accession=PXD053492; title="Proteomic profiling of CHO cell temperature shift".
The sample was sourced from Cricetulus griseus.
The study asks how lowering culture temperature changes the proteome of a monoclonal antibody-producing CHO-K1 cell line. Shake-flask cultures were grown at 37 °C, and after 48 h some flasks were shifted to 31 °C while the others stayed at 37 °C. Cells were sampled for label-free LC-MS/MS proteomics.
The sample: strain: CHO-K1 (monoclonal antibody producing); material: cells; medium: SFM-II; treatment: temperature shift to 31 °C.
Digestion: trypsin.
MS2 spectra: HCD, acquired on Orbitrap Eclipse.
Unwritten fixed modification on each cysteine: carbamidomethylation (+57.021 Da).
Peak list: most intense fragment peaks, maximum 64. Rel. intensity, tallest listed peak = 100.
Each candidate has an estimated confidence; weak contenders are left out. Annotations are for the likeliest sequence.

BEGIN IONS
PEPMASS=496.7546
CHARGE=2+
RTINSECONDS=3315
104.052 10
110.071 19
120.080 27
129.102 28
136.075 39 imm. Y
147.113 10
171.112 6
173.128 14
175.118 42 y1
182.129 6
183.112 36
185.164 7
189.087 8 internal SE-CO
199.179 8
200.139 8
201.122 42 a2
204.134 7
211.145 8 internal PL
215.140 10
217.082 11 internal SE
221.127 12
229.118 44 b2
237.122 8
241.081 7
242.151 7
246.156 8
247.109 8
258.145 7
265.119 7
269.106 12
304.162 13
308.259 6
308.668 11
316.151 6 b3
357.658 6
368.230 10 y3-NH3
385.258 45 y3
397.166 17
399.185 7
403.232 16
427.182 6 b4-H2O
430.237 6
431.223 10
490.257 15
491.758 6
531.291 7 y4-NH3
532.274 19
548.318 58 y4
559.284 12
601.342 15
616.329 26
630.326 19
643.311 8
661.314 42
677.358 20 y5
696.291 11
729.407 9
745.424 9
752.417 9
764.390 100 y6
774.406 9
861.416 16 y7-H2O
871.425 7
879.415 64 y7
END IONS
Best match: LDSEYPLR [0.99]
Calculated mass: 991.4975 Da
Error: -2.8 ppm
Intensity explained: 48%
Cleavages seen: 6 of 7
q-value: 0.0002
Precursor neutral mass: 991.495 Da
Probably mixed in: MHQVMSIEEVER, 3+, precursor 496.57. Ions: b2 269.106, y2 304.162, b3 397.166, y3 403.232, y4 532.274, y5 661.314